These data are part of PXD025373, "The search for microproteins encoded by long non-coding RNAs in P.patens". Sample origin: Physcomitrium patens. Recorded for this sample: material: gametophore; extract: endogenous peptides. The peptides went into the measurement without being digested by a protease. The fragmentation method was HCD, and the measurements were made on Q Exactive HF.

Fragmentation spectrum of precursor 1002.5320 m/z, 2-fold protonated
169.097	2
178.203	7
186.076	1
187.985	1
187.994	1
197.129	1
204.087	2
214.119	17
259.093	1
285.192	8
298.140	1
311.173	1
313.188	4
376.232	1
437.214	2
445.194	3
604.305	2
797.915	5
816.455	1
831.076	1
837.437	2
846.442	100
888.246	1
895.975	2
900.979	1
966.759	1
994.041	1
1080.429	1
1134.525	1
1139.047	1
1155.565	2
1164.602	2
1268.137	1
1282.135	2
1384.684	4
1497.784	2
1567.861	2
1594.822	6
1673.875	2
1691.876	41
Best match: AAAVPPLGYNSFIVRPSSAS (90%)
Precursor mass error: +0.9 ppm; Matched intensity: 82%; Bond coverage: 7 of 19; Protein's organism: Physcomitrium patens; Residues the ladder does not order: P6-L7, G8-Y9, N10-F12, I13-V14, R15-S20
Assigned peaks: 604.305 (y6); 816.455 (y8); 1164.602 (y11); 1384.684 (y13); 1594.822 (y15); 797.915 (y15^2+); 1691.876 (y16); 846.442 (y16^2+); 895.975 (y17^2+); 214.119 (b3); 313.188 (b4); 1673.875 (y16-18); 837.437 (y16-18^2+); 285.192 (a4); 197.129 (internal VP)